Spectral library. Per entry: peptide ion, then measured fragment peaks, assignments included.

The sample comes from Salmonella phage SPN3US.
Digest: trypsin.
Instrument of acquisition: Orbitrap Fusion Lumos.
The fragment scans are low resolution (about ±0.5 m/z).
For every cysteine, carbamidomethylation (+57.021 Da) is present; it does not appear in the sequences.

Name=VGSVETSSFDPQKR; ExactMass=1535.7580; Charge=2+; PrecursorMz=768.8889
- (110.1, 7)
- (129.2, 20) a2+
- (130.1, 6)
- (147.1, 9)
- (157.0, 10) b2+
- (159.1, 6)
- (175.2, 21) y1+
- (185.2, 7)
- (187.1, 7)
- (199.2, 9)
- (216.2, 7) a3+
- (226.1, 25) b3-H2O+
- (229.3, 7)
- (240.2, 6)
- (244.2, 24) b3+
- (245.2, 6)
- (254.1, 7)
- (258.2, 6)
- (297.2, 8)
- (299.3, 6)
- (312.2, 6)
- (315.2, 12) a4+
- (316.3, 6)
- (325.2, 7) b4-H2O+
- (355.1, 9)
- (368.2, 8)
- (369.3, 7)
- (373.3, 15)
- (404.3, 6)
- (408.2, 7)
- (429.3, 8)
- (444.3, 6) a5+
- (454.2, 7) b5-H2O+
- (511.3, 7) y4-NH3+
- (528.3, 100) y4+
- (533.3, 9) y9++
- (535.3, 8)
- (559.4, 15)
- (597.9, 9) y10++
- (598.8, 7)
- (643.3, 8) y5+
- (645.4, 6)
- (661.7, 6)
- (682.1, 7)
- (690.6, 8)
- (719.3, 6)
- (727.5, 8)
- (736.7, 7)
- (745.2, 6)
- (746.6, 11)
- (749.3, 6)
- (750.5, 10)
- (751.4, 10)
- (759.5, 10)
- (760.3, 14)
- (790.4, 14) y6+
- (862.5, 7)
- (877.5, 14) y7+
- (964.6, 24) y8+
- (1051.7, 7)
- (1065.5, 37) y9+
- (1066.5, 6) y9+ isotope
- (1133.5, 29)
- (1194.6, 16) y10+
//
Posterior probability: 99%